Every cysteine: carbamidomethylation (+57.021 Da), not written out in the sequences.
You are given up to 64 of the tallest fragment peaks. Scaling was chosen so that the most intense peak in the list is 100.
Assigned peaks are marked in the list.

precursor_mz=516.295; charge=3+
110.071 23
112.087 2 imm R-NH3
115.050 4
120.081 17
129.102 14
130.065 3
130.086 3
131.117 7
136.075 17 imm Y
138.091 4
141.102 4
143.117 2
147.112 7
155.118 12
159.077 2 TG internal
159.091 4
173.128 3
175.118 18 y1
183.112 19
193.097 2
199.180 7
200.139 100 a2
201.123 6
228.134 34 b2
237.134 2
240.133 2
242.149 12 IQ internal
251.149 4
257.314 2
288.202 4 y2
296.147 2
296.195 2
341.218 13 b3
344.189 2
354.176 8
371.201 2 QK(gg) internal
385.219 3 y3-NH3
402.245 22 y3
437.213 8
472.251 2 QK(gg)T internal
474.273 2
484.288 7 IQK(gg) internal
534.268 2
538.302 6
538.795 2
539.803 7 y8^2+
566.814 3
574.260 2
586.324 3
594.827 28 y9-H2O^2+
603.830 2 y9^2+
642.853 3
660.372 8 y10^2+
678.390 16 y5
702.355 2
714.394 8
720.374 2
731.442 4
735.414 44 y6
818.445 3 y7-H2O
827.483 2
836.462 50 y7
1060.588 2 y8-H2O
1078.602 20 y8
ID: NLIQK(gg)TGYLNLR (prob. 0.99)
Theoretical neutral mass: 1545.8627 Da; Bond coverage: 9 of 11; Species: Mus musculus

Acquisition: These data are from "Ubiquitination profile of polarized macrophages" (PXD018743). The material is from Mus musculus. Conditions of this sample: material: macrophages; treatment: interleukin-4; extract: K-ε-GG ubiquitin remnant peptide enrichment. The peptides result from digestion with trypsin. The instrument was Q Exactive, and the fragmentation method was HCD.